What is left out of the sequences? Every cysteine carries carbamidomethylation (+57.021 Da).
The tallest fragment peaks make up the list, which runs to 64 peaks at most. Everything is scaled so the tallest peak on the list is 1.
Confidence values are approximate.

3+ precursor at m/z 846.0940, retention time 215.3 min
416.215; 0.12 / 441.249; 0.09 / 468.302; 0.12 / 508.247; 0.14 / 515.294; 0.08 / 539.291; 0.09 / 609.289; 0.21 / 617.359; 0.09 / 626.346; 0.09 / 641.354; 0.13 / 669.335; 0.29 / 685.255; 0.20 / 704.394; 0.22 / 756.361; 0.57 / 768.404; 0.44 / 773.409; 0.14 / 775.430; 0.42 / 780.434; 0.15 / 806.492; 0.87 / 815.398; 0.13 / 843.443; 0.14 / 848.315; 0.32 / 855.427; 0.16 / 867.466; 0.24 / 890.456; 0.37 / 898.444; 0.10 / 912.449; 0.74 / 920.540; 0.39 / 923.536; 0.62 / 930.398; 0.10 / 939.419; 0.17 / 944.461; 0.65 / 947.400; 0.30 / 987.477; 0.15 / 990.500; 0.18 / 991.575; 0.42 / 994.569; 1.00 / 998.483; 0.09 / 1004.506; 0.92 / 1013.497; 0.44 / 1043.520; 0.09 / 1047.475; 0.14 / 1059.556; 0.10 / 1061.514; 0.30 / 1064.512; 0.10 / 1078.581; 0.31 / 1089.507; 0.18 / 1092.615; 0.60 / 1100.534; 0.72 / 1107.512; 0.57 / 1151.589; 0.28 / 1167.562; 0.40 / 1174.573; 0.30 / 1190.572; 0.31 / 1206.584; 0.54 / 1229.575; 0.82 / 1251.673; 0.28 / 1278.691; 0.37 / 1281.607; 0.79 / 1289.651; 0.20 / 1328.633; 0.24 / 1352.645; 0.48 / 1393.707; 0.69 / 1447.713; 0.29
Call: ASDGLLLAESWDDATANPQLHALK (prob. 0.90)
Modified residues: none
Bond coverage: 9 of 23
Protein: Synaptobrevin family protein (BN1205_017280, B9PHP5)
Residues the ladder does not order: A1-L6, L7-A8, E9-W11, D13-A14, P18-L20, H21-K24
Marked peaks:
- 806.492: y_7
- 1393.707: y_13
- 1092.615: y_10
- 991.575: y_9
- 920.540: y_8
- 1278.691: y_12
- 990.500: y_18++
- 468.302: y_4
- 898.444: y_16++
- 539.291: b_6-H2O

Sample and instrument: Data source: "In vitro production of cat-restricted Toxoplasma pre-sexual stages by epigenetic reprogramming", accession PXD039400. Organisms in this study: Homo sapiens and Toxoplasma gondii RH. Conditions of this sample: strain: RH AP2XII-1 mAID / AP2XI-2 mAID; material: infected human foreskin fibroblast cells; genotype: AP2XII-1 and AP2XI-2 conditional double knockdown (auxin-inducible degron); treatment: indole-3-acetic acid (AP2 depletion); time: 48 h; medium: DMEM with 10% fetal bovine serum. Cleavage enzyme: trypsin. Tandem mass spectra were obtained on Q Exactive HF.